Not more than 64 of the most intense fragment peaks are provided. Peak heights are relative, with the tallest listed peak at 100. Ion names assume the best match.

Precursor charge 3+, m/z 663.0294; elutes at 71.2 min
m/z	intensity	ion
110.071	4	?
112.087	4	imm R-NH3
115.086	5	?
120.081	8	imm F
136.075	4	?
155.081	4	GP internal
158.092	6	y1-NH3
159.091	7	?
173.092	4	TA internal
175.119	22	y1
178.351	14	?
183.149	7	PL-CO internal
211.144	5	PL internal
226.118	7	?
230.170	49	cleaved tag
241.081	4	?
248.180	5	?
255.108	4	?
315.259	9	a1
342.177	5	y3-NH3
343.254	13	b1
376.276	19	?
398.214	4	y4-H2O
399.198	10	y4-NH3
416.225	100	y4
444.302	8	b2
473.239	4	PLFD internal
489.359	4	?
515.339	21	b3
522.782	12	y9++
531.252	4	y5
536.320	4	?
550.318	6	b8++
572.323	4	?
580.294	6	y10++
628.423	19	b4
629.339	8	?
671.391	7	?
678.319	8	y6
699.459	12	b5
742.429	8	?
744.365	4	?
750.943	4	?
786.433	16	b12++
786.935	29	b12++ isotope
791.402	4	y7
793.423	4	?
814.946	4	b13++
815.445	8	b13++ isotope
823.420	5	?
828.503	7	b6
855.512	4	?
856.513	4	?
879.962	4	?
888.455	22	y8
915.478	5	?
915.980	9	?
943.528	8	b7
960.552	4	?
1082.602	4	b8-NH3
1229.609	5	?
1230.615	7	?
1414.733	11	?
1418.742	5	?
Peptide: [+229.1629]-LTALAEDRPLFDGPSR
Certainty: high
Not ruled out: -
Mods: a TMT 6/10/11-plex tag on the N-terminus | Formula: C85[13C]4H144N23[15N]O27 | Theoretical neutral mass: 1986.0737 Da | Mass error: -3.7 ppm | Intensity explained: 71% | Backbone bonds with an ion: 14 of 15 | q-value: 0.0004 | Residues whose order the peaks leave open: P14-S15

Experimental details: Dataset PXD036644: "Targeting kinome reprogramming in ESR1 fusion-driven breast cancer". Species listed for the study: Homo sapiens and Mus musculus. The study profiles proteome, phosphoproteome and enriched kinome of estrogen receptor-positive breast cancer patient-derived xenograft tumors, including ESR1 fusion-driven models, to find kinase reprogramming that could be targeted. Tumors were compared in multiplexed TMT experiments with deep fractionation and by targeted kinobead assays. Recorded for this sample: material: patient-derived xenograft tumor; clinical group: ER-positive breast cancer; fraction: 05. The proteins underwent trypsin digestion. Spectra were recorded on LTQ Orbitrap using HCD fragmentation.